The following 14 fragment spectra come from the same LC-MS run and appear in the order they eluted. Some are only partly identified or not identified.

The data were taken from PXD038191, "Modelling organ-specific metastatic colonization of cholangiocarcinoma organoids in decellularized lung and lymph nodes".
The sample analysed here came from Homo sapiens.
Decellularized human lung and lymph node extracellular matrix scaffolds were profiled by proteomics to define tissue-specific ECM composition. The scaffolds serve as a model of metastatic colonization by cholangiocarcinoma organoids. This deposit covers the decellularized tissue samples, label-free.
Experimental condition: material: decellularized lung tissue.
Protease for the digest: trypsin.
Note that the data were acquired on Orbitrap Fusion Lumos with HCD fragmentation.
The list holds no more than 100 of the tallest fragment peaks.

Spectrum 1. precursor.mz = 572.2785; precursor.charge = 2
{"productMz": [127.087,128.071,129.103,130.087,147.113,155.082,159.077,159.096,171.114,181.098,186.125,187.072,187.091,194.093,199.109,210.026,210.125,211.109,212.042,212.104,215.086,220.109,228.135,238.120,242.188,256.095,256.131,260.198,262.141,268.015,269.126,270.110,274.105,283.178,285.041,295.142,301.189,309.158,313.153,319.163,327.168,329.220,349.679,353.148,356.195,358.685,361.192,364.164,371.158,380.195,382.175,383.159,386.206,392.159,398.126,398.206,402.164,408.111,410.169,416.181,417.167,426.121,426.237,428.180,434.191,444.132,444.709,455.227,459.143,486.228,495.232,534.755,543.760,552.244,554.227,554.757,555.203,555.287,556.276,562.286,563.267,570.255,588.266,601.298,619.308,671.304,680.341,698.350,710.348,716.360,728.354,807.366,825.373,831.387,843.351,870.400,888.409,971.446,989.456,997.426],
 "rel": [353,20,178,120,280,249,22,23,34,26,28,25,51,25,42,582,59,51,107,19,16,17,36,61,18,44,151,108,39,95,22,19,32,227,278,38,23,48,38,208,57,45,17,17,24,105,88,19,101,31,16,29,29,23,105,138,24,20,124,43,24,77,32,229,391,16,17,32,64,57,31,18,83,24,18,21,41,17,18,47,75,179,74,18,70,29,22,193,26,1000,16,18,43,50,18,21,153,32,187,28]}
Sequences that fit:
  GPTGDPGKN[Deamidated]GDK - 0.90
Theoretical neutral mass: 1142.5204 Da
Share of listed intensity explained: 69%
Bond coverage: 11 of 11
Order not fixed by the main ion series: none
Fragment annotation: y1 147.113, y2 262.141, y3 319.163, y4 434.191, y5 562.286, y6 619.308, y7 716.360, y7++ 358.685, y8 831.387, y9 888.409, y9++ 444.709, y10 989.456, y10++ 495.232, y11++ 543.760, b2 155.082, b3 256.131, b4 313.153, b5 428.180, b8 710.348, b9 825.373, b11 997.426, y1-H2O 129.103, y1-NH3 130.087, y4-H2O 416.181, y4-NH3 417.167, y6-H2O 601.298, y7-H2O 698.350, y7-H2O++ 349.679, y9-H2O 870.400, y10-H2O 971.446, y10-H2O++ 486.228, y11-H2O++ 534.755, b3-H2O 238.120, b4-H2O 295.142, b5-H2O 410.169, b9-H2O 807.366, a2 127.087, a3 228.135, prec-H2O++ 563.267, internal TG 159.077, internal PT-CO 171.114, internal PT-H2O 181.098, internal GK 186.125, internal PT 199.109, internal TGD-H2O 256.095, internal GDP 270.110, internal TGD 274.105, internal PGK 283.178, internal PTGD 371.158, internal DPGK 398.206, internal PGKN[Deamidated]G 455.227, internal PGKN[Deamidated]GD 570.255

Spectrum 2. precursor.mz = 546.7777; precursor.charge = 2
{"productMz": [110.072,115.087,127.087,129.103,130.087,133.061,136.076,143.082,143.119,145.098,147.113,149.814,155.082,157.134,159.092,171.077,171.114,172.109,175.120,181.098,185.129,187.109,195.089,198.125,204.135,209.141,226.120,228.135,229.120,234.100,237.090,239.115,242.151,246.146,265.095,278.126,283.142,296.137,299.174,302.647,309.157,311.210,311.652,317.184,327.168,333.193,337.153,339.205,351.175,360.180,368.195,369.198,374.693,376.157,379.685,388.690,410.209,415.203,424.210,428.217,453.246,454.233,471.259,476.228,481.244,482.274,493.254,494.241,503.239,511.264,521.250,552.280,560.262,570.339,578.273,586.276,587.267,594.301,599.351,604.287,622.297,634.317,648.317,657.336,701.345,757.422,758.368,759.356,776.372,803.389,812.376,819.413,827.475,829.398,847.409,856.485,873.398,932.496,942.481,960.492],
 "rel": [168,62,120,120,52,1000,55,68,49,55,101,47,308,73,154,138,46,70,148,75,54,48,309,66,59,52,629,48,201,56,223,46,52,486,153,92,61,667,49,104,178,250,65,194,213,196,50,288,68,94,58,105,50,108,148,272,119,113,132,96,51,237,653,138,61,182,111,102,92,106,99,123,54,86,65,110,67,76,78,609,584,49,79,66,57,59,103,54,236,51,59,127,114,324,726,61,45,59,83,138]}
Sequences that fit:
  GHTPTQPGALN - 0.99
Theoretical neutral mass: 1091.5360 Da
Share of listed intensity explained: 71%
Bond coverage: 8 of 10
Cleavage: one end was not made by the enzyme
Order not fixed by the main ion series: G1-H2, P4-T5
Fragment annotation: y1 133.061, y2 246.146, y3 317.184, y5 471.259, b2 195.089, b3 296.137, b5 494.241, b6 622.297, b6++ 311.652, b7++ 360.180, b8 776.372, b8++ 388.690, b9 847.409, b9++ 424.210, b10 960.492, y2-H2O 228.135, y2-NH3 229.120, y3-H2O 299.174, y5-NH3 454.233, b3-H2O 278.126, b5-H2O 476.228, b6-H2O 604.287, b6-H2O++ 302.647, b7-H2O 701.345, b7-H2O++ 351.175, b8-H2O 758.368, b8-H2O++ 379.685, b9-H2O 829.398, b9-H2O++ 415.203, b10-H2O 942.481, a6 594.301, a9 819.413, a10 932.496, internal PG-CO 127.087, internal PG 155.082, internal AL-CO 157.134, internal AL 185.129, internal QP-CO 198.125, internal QP 226.120, internal HT 239.115, internal GAL 242.151, internal QPG 283.142, internal PTQ-H2O 309.157, internal PTQ 327.168, internal PGAL 339.205, internal TPTQ 428.217, internal PTQPG 481.244, internal PTQPGA 552.280, Imm-H 110.072

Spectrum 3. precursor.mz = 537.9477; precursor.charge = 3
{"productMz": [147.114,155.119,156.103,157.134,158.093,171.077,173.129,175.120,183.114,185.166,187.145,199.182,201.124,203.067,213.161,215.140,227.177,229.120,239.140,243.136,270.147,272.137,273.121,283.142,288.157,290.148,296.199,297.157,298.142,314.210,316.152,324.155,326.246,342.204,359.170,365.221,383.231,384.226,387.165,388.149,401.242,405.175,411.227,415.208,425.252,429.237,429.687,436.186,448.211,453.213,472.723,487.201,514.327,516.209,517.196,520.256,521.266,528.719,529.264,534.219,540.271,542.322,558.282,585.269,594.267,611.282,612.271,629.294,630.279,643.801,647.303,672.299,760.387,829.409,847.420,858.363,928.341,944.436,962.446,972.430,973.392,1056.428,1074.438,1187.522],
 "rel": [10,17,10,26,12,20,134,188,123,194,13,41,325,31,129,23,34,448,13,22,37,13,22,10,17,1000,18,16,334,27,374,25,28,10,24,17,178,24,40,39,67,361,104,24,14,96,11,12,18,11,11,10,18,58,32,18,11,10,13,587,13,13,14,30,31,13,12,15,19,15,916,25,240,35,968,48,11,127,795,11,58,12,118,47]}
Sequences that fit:
  VLIVITDGESHDADK - 0.90
Theoretical neutral mass: 1610.8152 Da
Share of listed intensity explained: 13%
Bond coverage: 10 of 14
Cleavage: one end was not made by the enzyme
Order not fixed by the main ion series: V1-L2, G8-E9, D12-D14
Fragment annotation: y1 147.114, y4 448.211, y5 585.269, y6 672.299, y8 858.363, y8++ 429.687, y9 973.392, y9++ 487.201, y10 1074.438, y11 1187.522, y11++ 594.267, y12++ 643.801, b2 213.161, b3 326.246, y3-NH3 316.152, y10-H2O 1056.428, y10-H2O++ 528.719, a2 185.166

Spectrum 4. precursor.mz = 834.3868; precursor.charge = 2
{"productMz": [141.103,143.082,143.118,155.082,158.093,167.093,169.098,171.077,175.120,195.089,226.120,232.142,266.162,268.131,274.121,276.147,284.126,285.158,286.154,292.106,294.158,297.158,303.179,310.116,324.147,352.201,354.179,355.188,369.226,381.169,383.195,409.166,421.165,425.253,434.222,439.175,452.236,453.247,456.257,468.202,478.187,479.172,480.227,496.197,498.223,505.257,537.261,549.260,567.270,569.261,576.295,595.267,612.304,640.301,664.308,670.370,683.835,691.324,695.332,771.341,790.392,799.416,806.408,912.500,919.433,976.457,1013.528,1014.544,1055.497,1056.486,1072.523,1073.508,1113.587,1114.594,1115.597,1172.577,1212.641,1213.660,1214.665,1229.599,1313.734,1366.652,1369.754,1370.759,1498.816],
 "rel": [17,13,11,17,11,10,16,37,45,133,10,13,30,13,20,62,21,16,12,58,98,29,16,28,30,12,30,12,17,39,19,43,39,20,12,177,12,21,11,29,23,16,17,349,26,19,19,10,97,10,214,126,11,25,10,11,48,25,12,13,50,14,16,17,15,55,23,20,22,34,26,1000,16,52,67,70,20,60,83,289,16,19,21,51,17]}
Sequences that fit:
  DWHGVPGQ[Deamidated]VDAAMAGR - 0.99
Theoretical neutral mass: 1666.7522 Da
Share of listed intensity explained: 74%
Bond coverage: 14 of 15
Order not fixed by the main ion series: D1-W2
Fragment annotation: y1 175.120, y2 232.142, y3 303.179, y4 434.222, y5 505.257, y6 576.295, y7 691.324, y8 790.392, y9 919.433, y10 976.457, y11 1073.508, y11++ 537.261, y12 1172.577, y13 1229.599, y14 1366.652, y14++ 683.835, b3 439.175, b4 496.197, b5 595.267, y1-NH3 158.093, y3-NH3 286.154, y11-H2O 1055.497, y11-NH3 1056.486, b3-H2O 421.165, b4-H2O 478.187, b9-H2O++ 480.227, a2 274.121, a4 468.202, a5 567.270, internal AA 143.082, internal PG 155.082, internal HG-CO 167.093, internal HG 195.089, internal PGQ[Deamidated] 284.126, internal HGV 294.158, internal WH 324.147, internal WHG 381.169, internal VPGQ[Deamidated] 383.195, internal PGQ[Deamidated]VD 498.223, internal PGQ[Deamidated]VDA 569.261

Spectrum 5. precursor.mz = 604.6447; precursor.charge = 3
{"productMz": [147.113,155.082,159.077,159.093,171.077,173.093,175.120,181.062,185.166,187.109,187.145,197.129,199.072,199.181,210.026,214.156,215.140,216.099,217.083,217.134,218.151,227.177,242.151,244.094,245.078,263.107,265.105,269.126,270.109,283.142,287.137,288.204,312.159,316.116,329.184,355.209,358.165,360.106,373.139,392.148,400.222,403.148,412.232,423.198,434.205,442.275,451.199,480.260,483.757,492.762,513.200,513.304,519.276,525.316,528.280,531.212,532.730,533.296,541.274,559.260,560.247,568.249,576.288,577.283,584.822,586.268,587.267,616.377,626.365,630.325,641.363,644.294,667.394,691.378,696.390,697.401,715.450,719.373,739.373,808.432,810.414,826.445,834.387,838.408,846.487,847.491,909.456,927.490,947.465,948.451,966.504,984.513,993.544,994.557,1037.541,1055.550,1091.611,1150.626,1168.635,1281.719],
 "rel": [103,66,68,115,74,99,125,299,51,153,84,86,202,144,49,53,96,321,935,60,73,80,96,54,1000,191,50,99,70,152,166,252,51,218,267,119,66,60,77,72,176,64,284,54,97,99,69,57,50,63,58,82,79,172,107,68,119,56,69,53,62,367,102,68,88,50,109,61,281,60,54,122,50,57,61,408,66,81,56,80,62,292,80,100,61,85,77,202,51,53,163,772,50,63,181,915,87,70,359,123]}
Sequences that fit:
  DQ[Deamidated]ASQLLAGTEATLGHAK - 0.98
Theoretical neutral mass: 1810.9061 Da
Share of listed intensity explained: 66%
Bond coverage: 16 of 17
Order not fixed by the main ion series: D1-Q2
Fragment annotation: y1 147.113, y2 218.151, y3 355.209, y4 412.232, y5 525.316, y6 626.365, y7 697.401, y8 826.445, y9 927.490, y10 984.513, y10++ 492.762, y11 1055.550, y11++ 528.280, y12 1168.635, y12++ 584.822, y13 1281.719, y13++ 641.363, b2 245.078, b3 316.116, b4 403.148, b5 531.212, b6 644.294, y8-H2O 808.432, y10-H2O 966.504, y10-H2O++ 483.757, y11-H2O 1037.541, y11-H2O++ 519.276, y12-H2O 1150.626, y14-H2O++ 696.390, b5-H2O 513.200, a2 217.083, internal AT-H2O 155.082, internal AS 159.077, internal AT 173.093, internal TL-CO 187.145, internal TL-H2O 197.129, internal LL-CO 199.181, internal QL-CO 214.156, internal TL 215.140, internal SQ 216.099, internal LL 227.177, internal QL 242.151, internal ASQ-H2O 269.126, internal ASQ 287.137, internal SQL 329.184, internal ASQL 400.222

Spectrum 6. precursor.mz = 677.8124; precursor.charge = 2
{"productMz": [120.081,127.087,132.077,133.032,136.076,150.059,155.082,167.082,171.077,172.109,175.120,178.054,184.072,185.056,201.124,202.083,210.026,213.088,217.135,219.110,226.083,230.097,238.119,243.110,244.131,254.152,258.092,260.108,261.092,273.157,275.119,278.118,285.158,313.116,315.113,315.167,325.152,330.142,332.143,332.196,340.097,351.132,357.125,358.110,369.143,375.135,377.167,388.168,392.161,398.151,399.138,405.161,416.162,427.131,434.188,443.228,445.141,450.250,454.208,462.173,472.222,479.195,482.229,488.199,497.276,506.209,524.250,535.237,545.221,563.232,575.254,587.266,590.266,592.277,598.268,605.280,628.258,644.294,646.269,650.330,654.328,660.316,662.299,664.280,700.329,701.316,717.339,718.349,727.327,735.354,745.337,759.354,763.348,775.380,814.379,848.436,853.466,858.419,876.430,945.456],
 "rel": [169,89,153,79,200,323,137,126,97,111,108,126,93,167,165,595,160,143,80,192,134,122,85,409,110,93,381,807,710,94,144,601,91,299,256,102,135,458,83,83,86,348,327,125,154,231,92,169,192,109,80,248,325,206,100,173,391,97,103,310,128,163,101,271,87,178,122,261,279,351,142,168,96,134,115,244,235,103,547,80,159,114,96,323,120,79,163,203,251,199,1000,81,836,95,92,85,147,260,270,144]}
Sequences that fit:
  TGPC[Carbamidomethyl]FTVISNQM - 0.99
Theoretical neutral mass: 1353.6057 Da
Share of listed intensity explained: 51%
Bond coverage: 8 of 11
Cleavage: one end was not made by the enzyme
Order not fixed by the main ion series: T1-C4
Fragment annotation: y1 150.059, y2 278.118, y3 392.161, y4 479.195, y5 592.277, b4 416.162, b5 563.232, b6 664.280, b7 763.348, b8 876.430, y2-H2O 260.108, y2-NH3 261.092, y3-NH3 375.135, y4-NH3 462.173, y5-NH3 575.254, b3-H2O 238.119, b4-H2O 398.151, b5-H2O 545.221, b6-H2O 646.269, b7-H2O 745.337, b8-H2O 858.419, b9-H2O 945.456, a4 388.168, a5 535.237, a7 735.354, a8 848.436, internal GPC[Carbamidomethyl] 315.113, internal ISN 315.167, internal SNQ 330.142, internal PC[Carbamidomethyl]F 405.161, internal ISNQ 443.228, internal PC[Carbamidomethyl]FT 506.209, internal PC[Carbamidomethyl]FTV 605.280, Imm-F 120.081

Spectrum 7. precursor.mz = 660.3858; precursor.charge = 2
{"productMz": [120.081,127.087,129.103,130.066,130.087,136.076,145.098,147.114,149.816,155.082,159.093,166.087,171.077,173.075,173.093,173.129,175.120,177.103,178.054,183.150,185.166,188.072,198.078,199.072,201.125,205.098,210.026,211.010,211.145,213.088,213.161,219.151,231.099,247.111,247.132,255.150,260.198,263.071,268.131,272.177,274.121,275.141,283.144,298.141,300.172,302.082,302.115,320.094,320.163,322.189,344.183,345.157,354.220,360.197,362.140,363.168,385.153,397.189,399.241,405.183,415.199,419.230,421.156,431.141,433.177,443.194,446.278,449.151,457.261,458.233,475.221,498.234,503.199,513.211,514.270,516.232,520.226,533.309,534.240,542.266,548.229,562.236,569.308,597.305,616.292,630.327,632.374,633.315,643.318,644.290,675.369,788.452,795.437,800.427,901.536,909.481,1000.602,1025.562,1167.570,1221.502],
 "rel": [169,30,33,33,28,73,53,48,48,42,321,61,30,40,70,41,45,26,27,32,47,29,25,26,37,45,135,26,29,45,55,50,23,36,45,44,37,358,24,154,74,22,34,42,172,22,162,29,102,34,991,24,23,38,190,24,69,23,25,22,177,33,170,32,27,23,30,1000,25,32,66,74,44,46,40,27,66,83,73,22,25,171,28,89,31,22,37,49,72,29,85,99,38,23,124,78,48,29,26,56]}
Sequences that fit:
  TAFVLISLQEAK - 0.80
  anything else - 0.20
Fragment annotation: y1 147.114, y6 675.369, y7 788.452, y8 901.536, y9 1000.602, b2 173.093, b3 320.163, b4 419.230, y1-H2O 129.103, y1-NH3 130.087, y2-NH3 201.125, y4-NH3 458.233, b2-H2O 155.082, a2 145.098, Imm-F 120.081

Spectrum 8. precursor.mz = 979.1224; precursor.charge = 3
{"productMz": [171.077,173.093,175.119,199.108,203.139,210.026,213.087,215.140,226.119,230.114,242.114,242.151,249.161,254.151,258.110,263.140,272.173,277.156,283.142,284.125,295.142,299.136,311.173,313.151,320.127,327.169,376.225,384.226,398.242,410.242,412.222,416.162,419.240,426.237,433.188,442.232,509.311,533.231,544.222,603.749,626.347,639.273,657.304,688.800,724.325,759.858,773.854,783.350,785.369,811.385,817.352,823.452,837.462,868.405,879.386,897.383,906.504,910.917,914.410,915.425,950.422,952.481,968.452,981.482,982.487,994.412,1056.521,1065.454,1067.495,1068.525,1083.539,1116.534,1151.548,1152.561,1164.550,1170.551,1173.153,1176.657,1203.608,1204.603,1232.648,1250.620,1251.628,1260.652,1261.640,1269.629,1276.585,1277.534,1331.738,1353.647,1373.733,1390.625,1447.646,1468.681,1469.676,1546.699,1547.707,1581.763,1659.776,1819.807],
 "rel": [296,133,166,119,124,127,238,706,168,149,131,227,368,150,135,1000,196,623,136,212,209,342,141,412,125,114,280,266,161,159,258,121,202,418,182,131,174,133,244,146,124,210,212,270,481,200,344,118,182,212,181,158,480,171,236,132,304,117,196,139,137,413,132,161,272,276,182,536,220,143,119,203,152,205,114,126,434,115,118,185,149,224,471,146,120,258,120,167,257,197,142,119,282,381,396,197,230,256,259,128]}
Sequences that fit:
  APDAGGC[Carbamidomethyl]LHADPDLGVLC[Carbamidomethyl]PTGC[Carbamidomethyl]QLQEAL - 0.90
Theoretical neutral mass: 2934.3310 Da
Share of listed intensity explained: 19%
Bond coverage: 11 of 27
Cleavage: one end was not made by the enzyme
Order not fixed by the main ion series: A1-D3, A4-H9, P12-D13, P19-E26, A27-L28
Fragment annotation: y2 203.139, y10 1116.534, y11 1276.585, b3 284.125, b9 879.386, b10 950.422, b11 1065.454, b11++ 533.231, b13 1277.534, b13++ 639.273, b14 1390.625, b15 1447.646, b15++ 724.325, b16 1546.699, b16++ 773.854, b17 1659.776, b18 1819.807, y4-H2O 442.232, b16 isotope 1547.707

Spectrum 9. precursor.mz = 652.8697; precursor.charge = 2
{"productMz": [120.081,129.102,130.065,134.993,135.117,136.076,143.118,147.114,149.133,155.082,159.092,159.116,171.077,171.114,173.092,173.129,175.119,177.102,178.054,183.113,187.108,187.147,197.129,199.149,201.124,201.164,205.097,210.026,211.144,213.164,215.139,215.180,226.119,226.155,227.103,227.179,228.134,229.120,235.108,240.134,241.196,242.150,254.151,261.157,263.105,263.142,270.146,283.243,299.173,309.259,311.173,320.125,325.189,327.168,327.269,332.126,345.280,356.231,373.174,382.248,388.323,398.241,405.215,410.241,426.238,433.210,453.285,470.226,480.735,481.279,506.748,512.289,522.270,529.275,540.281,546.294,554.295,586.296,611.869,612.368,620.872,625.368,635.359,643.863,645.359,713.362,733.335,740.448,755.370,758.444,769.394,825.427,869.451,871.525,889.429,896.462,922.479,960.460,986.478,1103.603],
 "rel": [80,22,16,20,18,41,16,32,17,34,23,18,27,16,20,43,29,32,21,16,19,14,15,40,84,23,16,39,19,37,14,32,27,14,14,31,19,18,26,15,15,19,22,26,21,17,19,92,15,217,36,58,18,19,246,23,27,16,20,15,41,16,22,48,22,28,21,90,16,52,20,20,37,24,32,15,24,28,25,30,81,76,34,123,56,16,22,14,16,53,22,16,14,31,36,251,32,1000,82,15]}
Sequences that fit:
  GFDILLGLDVNK picked at isotope +1 - 0.80
  anything else - 0.20
Fragment annotation: y1 147.114, y2 261.157, y6 645.359, y7 758.444, y8 871.525, b2 205.097, b3 320.125, b4 433.210, b5 546.294, y1-H2O 129.102, a2 177.102, a4 405.215, Imm-F 120.081

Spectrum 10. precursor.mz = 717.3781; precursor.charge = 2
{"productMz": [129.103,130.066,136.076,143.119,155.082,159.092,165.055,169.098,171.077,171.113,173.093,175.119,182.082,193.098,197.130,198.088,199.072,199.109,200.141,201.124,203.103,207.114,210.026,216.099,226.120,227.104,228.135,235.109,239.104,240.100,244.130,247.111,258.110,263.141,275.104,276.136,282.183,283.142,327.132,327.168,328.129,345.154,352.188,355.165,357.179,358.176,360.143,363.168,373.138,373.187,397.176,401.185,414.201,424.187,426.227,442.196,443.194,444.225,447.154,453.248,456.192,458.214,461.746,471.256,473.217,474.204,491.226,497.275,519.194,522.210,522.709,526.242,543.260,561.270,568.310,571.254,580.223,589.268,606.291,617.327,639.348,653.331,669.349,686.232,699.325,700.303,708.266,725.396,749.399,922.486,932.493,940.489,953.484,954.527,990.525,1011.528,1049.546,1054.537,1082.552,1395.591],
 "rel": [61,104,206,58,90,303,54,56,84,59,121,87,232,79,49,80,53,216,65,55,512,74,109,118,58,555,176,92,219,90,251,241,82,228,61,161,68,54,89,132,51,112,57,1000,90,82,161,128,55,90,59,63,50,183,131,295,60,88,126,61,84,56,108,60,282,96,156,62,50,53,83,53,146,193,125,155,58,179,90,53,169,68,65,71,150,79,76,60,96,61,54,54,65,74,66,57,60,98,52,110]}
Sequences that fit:
  VSWAPALGSAAALGY - 0.90
Theoretical neutral mass: 1432.7351 Da
Share of listed intensity explained: 13%
Bond coverage: 8 of 14
Cleavage: one end was not made by the enzyme
Order not fixed by the main ion series: V1-W3, P5-L7, G8-A10
Fragment annotation: y1 182.082, y2 239.104, y3 352.188, y11 990.525, b3 373.187, b4 444.225, b7 725.396, b10 940.489, b11 1011.528, b12 1082.552, b2-H2O 169.098, b10-H2O 922.486, Imm-Y 136.076, Imm-W 159.092

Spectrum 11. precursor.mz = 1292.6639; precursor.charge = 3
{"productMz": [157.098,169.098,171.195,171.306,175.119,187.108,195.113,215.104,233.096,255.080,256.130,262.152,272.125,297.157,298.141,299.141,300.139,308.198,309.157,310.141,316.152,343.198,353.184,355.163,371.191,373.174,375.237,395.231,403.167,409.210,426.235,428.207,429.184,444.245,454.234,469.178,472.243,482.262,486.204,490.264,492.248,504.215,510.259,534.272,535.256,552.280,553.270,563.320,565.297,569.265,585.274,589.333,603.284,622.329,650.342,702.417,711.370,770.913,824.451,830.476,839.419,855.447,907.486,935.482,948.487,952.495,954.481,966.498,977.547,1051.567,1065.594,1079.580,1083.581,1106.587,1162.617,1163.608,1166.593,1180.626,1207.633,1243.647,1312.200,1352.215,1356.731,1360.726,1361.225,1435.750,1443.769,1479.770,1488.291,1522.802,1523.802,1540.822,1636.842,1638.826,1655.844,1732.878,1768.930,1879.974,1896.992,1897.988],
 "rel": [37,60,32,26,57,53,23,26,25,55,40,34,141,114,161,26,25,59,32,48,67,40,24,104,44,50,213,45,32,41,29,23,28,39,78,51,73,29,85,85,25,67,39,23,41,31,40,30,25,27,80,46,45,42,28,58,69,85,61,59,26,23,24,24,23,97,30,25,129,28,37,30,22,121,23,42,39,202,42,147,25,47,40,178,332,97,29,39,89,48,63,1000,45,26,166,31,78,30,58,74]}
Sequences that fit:
  GVN[Deamidated]VTMPAQPGTPPLSSTQLQIDPSLHEFQLVDLSR picked at isotope +2 - 0.90
Theoretical neutral mass: 3872.9619 Da
Share of listed intensity explained: 71%
Bond coverage: 25 of 35
Order not fixed by the main ion series: G1-V2, P7-Q9, P10-T12, P14-S16, S17-L20
Fragment annotation: y1 175.119, y2 262.152, y3 375.237, y4 490.264, y5 589.333, y6 702.417, y7 830.476, y8 977.547, y9 1106.587, y10 1243.647, y10++ 622.329, y11 1356.731, y12 1443.769, y13 1540.822, y13++ 770.913, y14 1655.844, y15 1768.930, y16 1896.992, y20++ 1163.608, y23++ 1312.200, y24++ 1360.726, y27++ 1488.291, b2 157.098, b3 272.125, b4 371.191, b5 472.243, b6 603.284, y6-NH3++ 343.198, y13-H2O 1522.802, y13-NH3 1523.802, y14-NH3 1638.826, y16-NH3 1879.974, y24-NH3++ 1352.215, y27-NH3++ 1479.770, b4-H2O 353.184, b5-H2O 454.234, b6-H2O 585.274, a5 444.245, internal PA 169.098, internal VN[Deamidated]-CO 187.108, internal PP 195.113, internal VN[Deamidated] 215.104, internal TM 233.096, internal PGT 256.130, internal PAQ 297.157, internal N[Deamidated]VT-H2O 298.141, internal MPA 300.139, internal PPL 308.198, internal N[Deamidated]VT 316.152, internal PPLS 395.231, internal PPLSS 482.262, internal PAQPGT 552.280, internal PGTPPL 563.320, y24++ isotope 1361.225, y16 isotope 1897.988

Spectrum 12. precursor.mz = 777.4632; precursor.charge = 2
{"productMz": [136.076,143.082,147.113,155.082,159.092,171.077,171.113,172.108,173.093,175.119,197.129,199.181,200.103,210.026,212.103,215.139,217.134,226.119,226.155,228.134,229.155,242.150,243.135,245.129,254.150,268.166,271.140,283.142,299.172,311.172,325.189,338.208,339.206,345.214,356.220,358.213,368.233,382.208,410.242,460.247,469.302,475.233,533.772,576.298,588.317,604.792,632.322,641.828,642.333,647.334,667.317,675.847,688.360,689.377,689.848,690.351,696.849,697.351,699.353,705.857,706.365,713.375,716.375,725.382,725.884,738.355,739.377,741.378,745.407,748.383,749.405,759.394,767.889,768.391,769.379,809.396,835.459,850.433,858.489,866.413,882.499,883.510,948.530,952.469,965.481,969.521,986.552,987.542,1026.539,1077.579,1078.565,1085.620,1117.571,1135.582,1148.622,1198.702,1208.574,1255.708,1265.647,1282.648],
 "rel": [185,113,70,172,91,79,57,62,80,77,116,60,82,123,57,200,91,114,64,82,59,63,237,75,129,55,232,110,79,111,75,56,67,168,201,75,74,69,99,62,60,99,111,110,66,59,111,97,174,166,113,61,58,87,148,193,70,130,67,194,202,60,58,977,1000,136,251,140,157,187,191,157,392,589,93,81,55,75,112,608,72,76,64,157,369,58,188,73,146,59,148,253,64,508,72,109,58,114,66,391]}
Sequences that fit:
  EILIVQILATDPTK - 0.90
Theoretical neutral mass: 1552.9076 Da
Share of listed intensity explained: 14%
Bond coverage: 10 of 13
Order not fixed by the main ion series: E1-I2, A9-T10, P12-T13
Fragment annotation: y1 147.113, y3 345.214, y4 460.247, y6 632.322, y7 745.407, y8 858.489, y9 986.552, y10 1085.620, y11 1198.702, b2 243.135, b3 356.220, b4 469.302, y9-NH3 969.521, b3-H2O 338.208, a2 215.139

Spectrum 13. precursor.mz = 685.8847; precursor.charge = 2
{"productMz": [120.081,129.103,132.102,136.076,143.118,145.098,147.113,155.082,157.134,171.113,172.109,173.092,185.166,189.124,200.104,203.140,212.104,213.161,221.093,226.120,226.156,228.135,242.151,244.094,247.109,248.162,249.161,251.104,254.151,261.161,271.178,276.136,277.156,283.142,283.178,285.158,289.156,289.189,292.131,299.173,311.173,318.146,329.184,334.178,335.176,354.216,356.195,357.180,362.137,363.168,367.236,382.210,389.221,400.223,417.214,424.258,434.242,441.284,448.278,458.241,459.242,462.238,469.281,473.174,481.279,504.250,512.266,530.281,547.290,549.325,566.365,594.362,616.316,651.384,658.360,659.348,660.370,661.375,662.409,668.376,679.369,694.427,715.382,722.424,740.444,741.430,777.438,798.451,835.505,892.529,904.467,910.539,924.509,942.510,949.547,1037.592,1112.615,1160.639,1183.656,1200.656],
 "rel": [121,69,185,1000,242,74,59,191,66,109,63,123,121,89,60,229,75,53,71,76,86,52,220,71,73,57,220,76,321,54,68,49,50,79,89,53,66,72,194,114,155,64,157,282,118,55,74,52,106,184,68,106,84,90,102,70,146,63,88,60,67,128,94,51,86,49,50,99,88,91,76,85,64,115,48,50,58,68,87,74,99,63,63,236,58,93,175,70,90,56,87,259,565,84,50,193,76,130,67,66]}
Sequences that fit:
  GLYIFN[Deamidated]LTSLTK - 0.99
Theoretical neutral mass: 1369.7493 Da
Share of listed intensity explained: 29%
Bond coverage: 9 of 11
Order not fixed by the main ion series: G1-L2, S9-L10
Fragment annotation: y1 147.113, y2 248.162, y4 448.278, y5 549.325, y6 662.409, y7 777.438, y7++ 389.221, y8 924.509, y9 1037.592, y10 1200.656, b2 171.113, b3 334.178, y1-H2O 129.103, a2 143.118, Imm-F 120.081, Imm-Y 136.076

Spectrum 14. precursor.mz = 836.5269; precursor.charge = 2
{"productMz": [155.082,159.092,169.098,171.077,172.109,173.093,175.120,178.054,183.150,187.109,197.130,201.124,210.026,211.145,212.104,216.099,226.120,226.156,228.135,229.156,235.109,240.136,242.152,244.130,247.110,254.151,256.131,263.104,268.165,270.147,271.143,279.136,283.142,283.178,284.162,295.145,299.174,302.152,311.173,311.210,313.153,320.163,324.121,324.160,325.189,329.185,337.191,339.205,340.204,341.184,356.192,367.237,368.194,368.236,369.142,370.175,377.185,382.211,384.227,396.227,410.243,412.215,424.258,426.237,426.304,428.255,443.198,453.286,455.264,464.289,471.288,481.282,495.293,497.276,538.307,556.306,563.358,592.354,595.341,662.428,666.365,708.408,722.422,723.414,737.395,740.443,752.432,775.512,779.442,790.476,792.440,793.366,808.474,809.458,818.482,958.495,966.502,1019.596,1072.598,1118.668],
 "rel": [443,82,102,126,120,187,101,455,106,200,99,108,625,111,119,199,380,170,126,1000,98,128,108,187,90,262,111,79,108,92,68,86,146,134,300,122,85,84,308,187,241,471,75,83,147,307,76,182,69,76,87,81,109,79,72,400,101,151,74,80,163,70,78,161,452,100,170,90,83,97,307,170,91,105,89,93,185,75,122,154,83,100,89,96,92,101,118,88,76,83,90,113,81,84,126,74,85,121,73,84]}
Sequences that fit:
  SQLVQPVGPLVVLLPL - 0.99
Theoretical neutral mass: 1671.0335 Da
Share of listed intensity explained: 19%
Bond coverage: 9 of 15
Cleavage: one end was not made by the enzyme
Order not fixed by the main ion series: S1-Q2, P6-V7, P9-L10, V12-L14, P15-L16
Fragment annotation: y2 229.156, b2 216.099, b3 329.185, b4 428.255, b5 556.306, b7 752.432, b8 809.458, b10 1019.596, b11 1118.668, y2-H2O 211.145, b3-H2O 311.173, b4-H2O 410.243, b5-H2O 538.307, b8-NH3 792.440